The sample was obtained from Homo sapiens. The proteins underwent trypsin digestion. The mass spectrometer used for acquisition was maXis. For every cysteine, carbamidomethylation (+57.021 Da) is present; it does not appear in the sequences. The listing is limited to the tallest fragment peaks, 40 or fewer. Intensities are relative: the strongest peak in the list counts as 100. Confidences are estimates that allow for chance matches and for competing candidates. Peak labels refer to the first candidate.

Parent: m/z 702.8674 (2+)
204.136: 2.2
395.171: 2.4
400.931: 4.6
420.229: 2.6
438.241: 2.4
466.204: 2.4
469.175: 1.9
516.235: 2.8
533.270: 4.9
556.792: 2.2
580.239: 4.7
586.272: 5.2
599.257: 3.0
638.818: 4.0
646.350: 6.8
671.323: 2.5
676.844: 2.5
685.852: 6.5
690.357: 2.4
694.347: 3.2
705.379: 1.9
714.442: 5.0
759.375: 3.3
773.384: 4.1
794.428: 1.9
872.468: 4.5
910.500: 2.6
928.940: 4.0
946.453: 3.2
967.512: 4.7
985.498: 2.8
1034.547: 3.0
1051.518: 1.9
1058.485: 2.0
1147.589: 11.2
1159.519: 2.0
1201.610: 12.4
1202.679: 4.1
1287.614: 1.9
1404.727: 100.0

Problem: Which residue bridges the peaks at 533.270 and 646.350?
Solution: Measured gap 113.080 versus residue mass 113.084: a match to leucine or isoleucine (L/I).

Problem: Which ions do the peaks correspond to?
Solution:
204.136 y2+ +GK
438.241 y4+ +PH
759.375 y7+ +FSS
872.468 y8+ +L
1147.589 y10+ +FQ
638.818 y11++ +E
533.270 b4+
646.350 b5+ +L
1201.610 b10+
516.235 b4-NH3+
694.347 prec-NH3++
1404.727 prec+

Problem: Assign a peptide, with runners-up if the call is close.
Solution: KEFQLFSSPHGK (secure)

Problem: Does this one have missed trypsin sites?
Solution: Yes: after K1 (1 in all).